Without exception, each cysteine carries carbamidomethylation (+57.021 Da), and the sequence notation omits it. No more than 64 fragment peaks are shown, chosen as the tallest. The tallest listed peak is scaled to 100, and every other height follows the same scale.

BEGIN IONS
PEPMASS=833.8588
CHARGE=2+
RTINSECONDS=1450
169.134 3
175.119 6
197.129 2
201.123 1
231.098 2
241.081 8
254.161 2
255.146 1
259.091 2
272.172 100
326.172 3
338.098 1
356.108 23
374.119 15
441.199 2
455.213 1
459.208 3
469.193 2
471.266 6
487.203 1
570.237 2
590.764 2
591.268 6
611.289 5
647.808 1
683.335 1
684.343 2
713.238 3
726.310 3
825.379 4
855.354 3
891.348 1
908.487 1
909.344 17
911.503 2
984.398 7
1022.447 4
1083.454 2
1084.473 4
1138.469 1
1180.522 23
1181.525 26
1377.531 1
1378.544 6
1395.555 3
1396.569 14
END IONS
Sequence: EEDLPVEEDSHDPR [0.90]
Mods: none
Formula: C68H103N19O30
Calculated mass: 1665.7118 Da
Share of listed intensity explained: 76%
Bonds covered: 9 of 13
Order not shown by the fragments: P5-V6, S10-D12
Fragment assignments:
175.119  y1
272.172  y2
611.289  y5
726.310  y6
855.354  y7
984.398  y8
1180.522  y10
590.764  y10(2+)
259.091  b2
374.119  b3
487.203  b4
1395.555  b12
254.161  y2-H2O
255.146  y2-NH3
241.081  b2-H2O
356.108  b3-H2O
469.193  b4-H2O
1377.531  b12-H2O
231.098  a2
459.208  a4
169.134  internal PV-CO
197.129  internal PV
326.172  internal DLP
455.213  internal EDLP
570.237  internal PVEED
1181.525  y10 M+1

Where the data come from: Organism: Sordaria macrospora. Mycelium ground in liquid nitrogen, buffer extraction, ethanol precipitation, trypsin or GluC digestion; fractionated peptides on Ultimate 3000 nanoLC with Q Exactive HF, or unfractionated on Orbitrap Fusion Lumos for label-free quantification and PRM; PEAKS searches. The proteins had been digested by trypsin.